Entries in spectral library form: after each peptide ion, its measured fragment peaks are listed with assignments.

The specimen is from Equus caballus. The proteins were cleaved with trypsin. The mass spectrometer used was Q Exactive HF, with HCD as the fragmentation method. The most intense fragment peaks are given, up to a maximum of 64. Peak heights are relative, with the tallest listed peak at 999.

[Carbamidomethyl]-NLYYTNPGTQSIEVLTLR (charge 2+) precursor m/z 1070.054
- 120.081,89
- 127.051,66
- 129.103,87
- 136.076,161 <imm(Y)>
- 143.118,66
- 144.077,74 <a1>
- 145.963,38
- 147.113,43
- 172.072,80 <b1>
- 175.119,116 <y1>
- 199.109,47
- 200.139,34
- 204.089,42
- 217.082,51
- 240.135,59
- 244.091,42
- 248.870,33
- 257.161,627 <a2>
- 268.130,90 <b2-NH3>
- 276.171,47
- 285.156,999 <b2>
- 288.204,44 <y2>
- 299.140,62 <YY-CO internal>
- 301.449,70
- 304.164,33
- 327.132,40 <YY internal>
- 330.167,57 <SIE internal>
- 375.203,74
- 389.251,90 <y3>
- 403.197,44
- 407.296,40
- 407.403,35
- 407.995,32
- 408.110,52
- 431.190,167 <b3-NH3>
- 448.219,290 <b3>
- 502.335,91 <y4>
- 601.404,65 <y5>
- 604.294,36
- 611.277,47 <b4>
- 657.373,55 <y12^2>
- 694.323,44 <b5-H2O>
- 730.442,87 <y6>
- 733.353,56
- 754.381,41
- 829.400,35
- 874.431,43
- 879.436,46
- 915.503,45
- 930.554,129 <y8>
- 1025.536,39
- 1036.517,68
- 1159.658,80 <y10>
- 1216.691,77 <y11>
- 1249.579,41
- 1313.741,955 <y12>
- 1320.627,52
- 1427.786,207 <y13>
- 1428.772,106
- 1511.810,48 <y14-NH3>
- 1528.837,252 <y14>
- 1529.820,117
- 1691.896,150 <y15>
- 1854.955,75 <y16>
Reliability: probable, 85%